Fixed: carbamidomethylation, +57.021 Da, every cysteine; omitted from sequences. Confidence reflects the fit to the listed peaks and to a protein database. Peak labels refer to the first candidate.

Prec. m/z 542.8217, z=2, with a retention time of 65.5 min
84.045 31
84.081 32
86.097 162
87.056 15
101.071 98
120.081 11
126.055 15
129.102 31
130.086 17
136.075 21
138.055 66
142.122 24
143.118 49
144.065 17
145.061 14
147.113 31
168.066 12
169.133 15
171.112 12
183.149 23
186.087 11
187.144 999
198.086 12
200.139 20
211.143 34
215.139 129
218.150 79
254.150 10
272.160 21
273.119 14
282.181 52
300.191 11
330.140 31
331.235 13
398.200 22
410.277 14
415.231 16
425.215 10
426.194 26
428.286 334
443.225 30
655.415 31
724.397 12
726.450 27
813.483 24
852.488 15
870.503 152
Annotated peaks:
y1	147.113
y2	218.150
y3	331.235
y4	428.286
y6	655.415
y7	726.450
y8	813.483
y9	870.503
b2	215.139
b3	272.160
y1-H2O	129.102
y1-NH3	130.086
y2-H2O	200.139
y4-H2O	410.277
y9-H2O	852.488
b3-H2O	254.150
a2	187.144
LG-CO internal	143.118
GS internal	145.061
LG internal	171.112
LP-CO internal	183.149
AN internal	186.087
LP internal	211.143
SAN internal	273.119
PLA internal	282.181
GSAN internal	330.140
imm K-NH3	84.081
imm L/I	86.097
imm N	87.056
Top hit: TLGSANLPLAK [99%]
Modified residues: none
Mass error: +0.0 ppm
Share of listed intensity explained: 84%
Bond coverage: 8 of 10
Precursor neutral mass: 1083.629 Da
Order not shown by the fragments: T1-L2, N6-L7

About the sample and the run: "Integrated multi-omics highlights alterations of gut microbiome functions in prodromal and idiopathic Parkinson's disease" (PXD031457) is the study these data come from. Experimental condition: organism: human gut metagenome; material: feces; clinical group: idiopathic REM sleep behaviour disorder. Proteolysis was carried out with trypsin. MS/MS acquired on Q Exactive HF.